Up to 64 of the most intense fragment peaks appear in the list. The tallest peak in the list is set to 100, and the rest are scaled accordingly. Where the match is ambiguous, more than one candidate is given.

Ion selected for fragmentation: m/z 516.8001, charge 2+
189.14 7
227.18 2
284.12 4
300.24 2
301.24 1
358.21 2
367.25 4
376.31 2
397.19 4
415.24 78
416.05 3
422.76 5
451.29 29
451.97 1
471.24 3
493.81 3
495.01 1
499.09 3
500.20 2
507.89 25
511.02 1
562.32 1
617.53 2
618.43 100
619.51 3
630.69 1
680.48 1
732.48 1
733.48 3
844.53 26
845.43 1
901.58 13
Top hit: [+229.1629]-ALGFPEGL
Reliability: firm
Mods: a TMT 6/10/11-plex tag on the N-terminus; Chemical formula: C46[13C]4H78N9[15N]O13; Precursor mass error: +0.2 ppm
Fragment assignments: 618.43 -> b4, 415.24 -> y4, 844.53 -> b6, 507.89 -> p-18^2, 901.58 -> b7, 189.14 -> y2, 397.19 -> y4-18, 416.05 -> y4+i, 619.51 -> b4+i, 471.24 -> b3, 845.43 -> b6+i

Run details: Sample species: Homo sapiens. Sample conditions: run type: fraction series; strain: Jurkat; material: cells; health: T-cell acute lymphoblastic leukemia cell line; time: 4 hours; tmt channels: vehicle (DMSO) x3, ALV1 1 µM, ALV2 1 µM; fraction: 24. Digestion of the proteins employed trypsin. The measurements used Orbitrap Fusion Lumos as the mass spectrometer and CID for fragmentation. MS2 resolution: low (0.5 m/z tolerance).